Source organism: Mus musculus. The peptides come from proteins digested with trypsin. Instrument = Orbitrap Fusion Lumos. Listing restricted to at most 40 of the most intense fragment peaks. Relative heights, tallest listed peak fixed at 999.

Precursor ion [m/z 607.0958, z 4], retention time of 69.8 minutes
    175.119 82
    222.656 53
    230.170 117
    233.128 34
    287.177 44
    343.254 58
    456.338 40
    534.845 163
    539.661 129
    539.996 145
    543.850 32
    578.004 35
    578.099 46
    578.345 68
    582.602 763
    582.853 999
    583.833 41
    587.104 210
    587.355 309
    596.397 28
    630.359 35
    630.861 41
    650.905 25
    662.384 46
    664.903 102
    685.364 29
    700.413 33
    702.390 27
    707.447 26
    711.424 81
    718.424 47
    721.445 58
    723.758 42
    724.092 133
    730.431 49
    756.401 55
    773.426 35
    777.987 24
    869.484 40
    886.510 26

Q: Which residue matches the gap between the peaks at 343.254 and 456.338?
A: A difference of 113.084 is observed; it matches leucine or isoleucine (L/I), residue mass 113.084.

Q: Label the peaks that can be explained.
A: y1 +R at 175.119; y3^2 +LR at 222.656; y4^2 +E at 287.177; y5 +E at 702.390; y6 +A at 773.426; y7 +L at 886.510; y10^2 +PYI at 630.359; y11^3 +K[+229.1629] at 539.661; y12^3 +D at 578.004; b1 +[+229.1629]-I at 343.254; b2 +L at 456.338; b6^2 at 583.833; y5-NH3 at 685.364; y6-NH3 at 756.401; y7-NH3 at 869.484; b4-H3PO4 at 596.397; b5-H3PO4 at 711.424; b6-H3PO4^2 at 534.845; b8-H3PO4^2 at 664.903; b9-H3PO4^2 at 721.445; b10-H3PO4^2 at 777.987; parent-H3PO4^4 at 582.602; cleaved tag at 230.170; y11^3 13C at 539.996; parent-H3PO4^4 13C at 582.853; y10^2 13C at 630.861

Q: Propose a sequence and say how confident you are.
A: [+229.1629]-ILAS[+79.9663]DK[+229.1629]PYILAEELRR
Confidence: 0.99

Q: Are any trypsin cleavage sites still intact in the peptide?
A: missed=1; after R15.

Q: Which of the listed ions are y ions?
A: y1, y3, y4, y5, y6, y7, y10, y11 and y12.

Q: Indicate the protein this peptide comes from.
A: Alpha-actinin-2 (Actn2, Q9JI91), residues 837 to 852.

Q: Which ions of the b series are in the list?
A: b1, b2 and b6.